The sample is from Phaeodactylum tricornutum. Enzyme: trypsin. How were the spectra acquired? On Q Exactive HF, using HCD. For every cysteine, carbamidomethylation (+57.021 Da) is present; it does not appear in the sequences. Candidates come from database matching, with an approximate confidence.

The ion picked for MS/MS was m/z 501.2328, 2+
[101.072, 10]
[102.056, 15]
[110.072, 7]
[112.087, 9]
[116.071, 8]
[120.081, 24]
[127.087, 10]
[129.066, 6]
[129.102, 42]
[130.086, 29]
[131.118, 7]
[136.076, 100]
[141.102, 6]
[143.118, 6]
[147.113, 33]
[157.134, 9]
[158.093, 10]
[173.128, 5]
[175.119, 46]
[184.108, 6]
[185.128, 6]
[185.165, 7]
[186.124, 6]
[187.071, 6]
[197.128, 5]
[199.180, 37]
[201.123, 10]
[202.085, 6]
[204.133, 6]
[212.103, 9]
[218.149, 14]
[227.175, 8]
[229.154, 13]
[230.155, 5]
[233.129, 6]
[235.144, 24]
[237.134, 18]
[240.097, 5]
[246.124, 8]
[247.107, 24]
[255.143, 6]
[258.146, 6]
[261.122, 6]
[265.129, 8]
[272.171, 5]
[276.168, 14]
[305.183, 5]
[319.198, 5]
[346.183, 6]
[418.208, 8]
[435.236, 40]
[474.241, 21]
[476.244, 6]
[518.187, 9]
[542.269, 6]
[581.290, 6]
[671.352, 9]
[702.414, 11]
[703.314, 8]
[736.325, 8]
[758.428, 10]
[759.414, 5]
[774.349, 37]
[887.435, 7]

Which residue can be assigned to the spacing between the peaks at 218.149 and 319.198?
Taking the difference yields 101.049, in agreement with threonine (T), residue mass 101.048.

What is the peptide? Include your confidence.
QYEDFTAK
Assignment confidence: 98%

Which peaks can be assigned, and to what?
m/z 101.072: a1
m/z 102.056: imm. E
m/z 120.081: imm. F
m/z 129.102: y1-H2O
m/z 130.086: y1-NH3
m/z 136.076: imm. Y
m/z 147.113: y1
m/z 201.123: y2-NH3
m/z 218.149: y2
m/z 319.198: y3
m/z 518.187: b4-H2O
m/z 581.290: y5

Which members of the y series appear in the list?
y1, y2, y3 and y5.